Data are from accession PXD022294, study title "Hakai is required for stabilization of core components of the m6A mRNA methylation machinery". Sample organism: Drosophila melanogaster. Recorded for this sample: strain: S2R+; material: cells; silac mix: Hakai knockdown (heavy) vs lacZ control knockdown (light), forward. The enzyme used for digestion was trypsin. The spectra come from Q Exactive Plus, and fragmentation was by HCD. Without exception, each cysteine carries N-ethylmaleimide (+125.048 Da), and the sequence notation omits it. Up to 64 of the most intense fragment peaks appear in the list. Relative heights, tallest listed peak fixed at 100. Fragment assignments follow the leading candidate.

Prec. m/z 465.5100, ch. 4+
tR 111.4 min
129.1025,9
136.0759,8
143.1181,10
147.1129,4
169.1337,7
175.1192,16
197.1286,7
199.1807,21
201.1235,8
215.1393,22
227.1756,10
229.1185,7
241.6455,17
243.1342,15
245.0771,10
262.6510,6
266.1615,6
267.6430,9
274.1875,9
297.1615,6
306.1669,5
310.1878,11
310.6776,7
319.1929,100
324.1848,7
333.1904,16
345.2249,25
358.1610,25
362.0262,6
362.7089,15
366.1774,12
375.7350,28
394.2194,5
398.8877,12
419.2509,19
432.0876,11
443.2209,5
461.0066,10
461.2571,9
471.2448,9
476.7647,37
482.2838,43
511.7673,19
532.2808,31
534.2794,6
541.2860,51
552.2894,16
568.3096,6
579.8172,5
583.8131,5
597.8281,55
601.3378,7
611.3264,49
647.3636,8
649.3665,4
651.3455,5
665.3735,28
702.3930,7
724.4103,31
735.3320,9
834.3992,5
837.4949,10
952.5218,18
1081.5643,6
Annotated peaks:
ion	m/z
y(1)	175.1192
internal IL-CO	199.1807
internal DL-CO	201.1235
internal LE-CO	215.1393
internal IL	227.1756
internal DL	229.1185
y(4)^2+	241.6455
internal LE	243.1342
internal ED	245.0771
b(2)	266.1615
b(5)-H2O^2+	267.6430
y(2)	274.1875
y(5)-H2O^2+	297.1615
y(5)^2+	306.1669
b(6)-H2O^2+	324.1848
b(6)^2+	333.1904
y(3)	345.2249
internal LED	358.1610
y(6)^2+	362.7089
b(3)	394.2194
y(10)^3+	398.8877
y(7)^2+	419.2509
prec-H2O^4+	461.0066
prec-NH3^4+	461.2571
internal ILED	471.2448
y(8)^2+	476.7647
y(4)	482.2838
b(9)^2+	511.7673
y(9)-H2O^2+	532.2808
b(5)-H2O	534.2794
y(9)^2+	541.2860
b(5)	552.2894
b(10)^2+	568.3096
y(10)^2+	597.8281
y(5)	611.3264
b(6)-H2O	647.3636
b(6)	665.3735
y(6)	724.4103
y(7)	837.4949
y(8)	952.5218
y(9)	1081.5643
Candidates:
  HKQTGILEDLLEHAVR, probability 99%
Molecular formula: C81H135N25O25
Error: +2.6 ppm
Intensity explained: 72%
Backbone bonds with an ion: 13 of 15
Source protein: Nicotinate phosphoribosyltransferase (Naprt, Q9VQX4)
Precursor neutral mass: 1858.011 Da
Residues the ladder does not order: H1-K2, T4-G5